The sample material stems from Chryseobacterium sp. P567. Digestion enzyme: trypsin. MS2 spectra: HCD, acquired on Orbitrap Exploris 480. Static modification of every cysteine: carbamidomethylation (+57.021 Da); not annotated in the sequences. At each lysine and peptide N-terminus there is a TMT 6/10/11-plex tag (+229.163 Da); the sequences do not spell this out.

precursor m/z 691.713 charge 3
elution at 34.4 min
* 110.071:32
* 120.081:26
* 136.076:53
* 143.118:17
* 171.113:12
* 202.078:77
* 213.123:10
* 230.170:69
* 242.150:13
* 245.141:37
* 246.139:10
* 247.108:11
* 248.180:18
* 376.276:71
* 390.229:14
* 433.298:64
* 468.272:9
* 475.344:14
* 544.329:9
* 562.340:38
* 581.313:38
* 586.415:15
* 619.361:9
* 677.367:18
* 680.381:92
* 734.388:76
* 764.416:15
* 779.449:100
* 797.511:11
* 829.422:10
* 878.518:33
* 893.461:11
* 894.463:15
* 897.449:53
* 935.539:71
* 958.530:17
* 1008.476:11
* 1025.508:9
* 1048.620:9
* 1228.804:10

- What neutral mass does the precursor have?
  The calculation (m/z − 1.00728) × 3 returns 2072.117 Da.

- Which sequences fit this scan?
  1. STYVVVGLQYGDEGK | 99%

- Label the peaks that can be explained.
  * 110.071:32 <none>
* 120.081:26 <none>
* 136.076:53 <Imm-Y>
* 143.118:17 <internal GL-CO>
* 171.113:12 <internal GL>
* 202.078:77 <none>
* 213.123:10 <none>
* 230.170:69 <whole tag>
* 242.150:13 <internal LQ>
* 245.141:37 <none>
* 246.139:10 <none>
* 247.108:11 <none>
* 248.180:18 <none>
* 376.276:71 <y1>
* 390.229:14 <none>
* 433.298:64 <y2>
* 468.272:9 <none>
* 475.344:14 <none>
* 544.329:9 <y3-H2O>
* 562.340:38 <y3>
* 581.313:38 <b3>
* 586.415:15 <none>
* 619.361:9 <none>
* 677.367:18 <y4>
* 680.381:92 <b4>
* 734.388:76 <y5>
* 764.416:15 <none>
* 779.449:100 <b5>
* 797.511:11 <none>
* 829.422:10 <none>
* 878.518:33 <b6>
* 893.461:11 <none>
* 894.463:15 <none>
* 897.449:53 <y6>
* 935.539:71 <b7>
* 958.530:17 <none>
* 1008.476:11 <y7-NH3>
* 1025.508:9 <y7>
* 1048.620:9 <b8>
* 1228.804:10 <none>

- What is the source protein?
  Adenylosuccinate synthetase (purA, A0A1Z3VX87, Chryseobacterium indologenes), residues 2 to 16 (other genes whose proteins hold it: 1).

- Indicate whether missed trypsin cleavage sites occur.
  None were missed.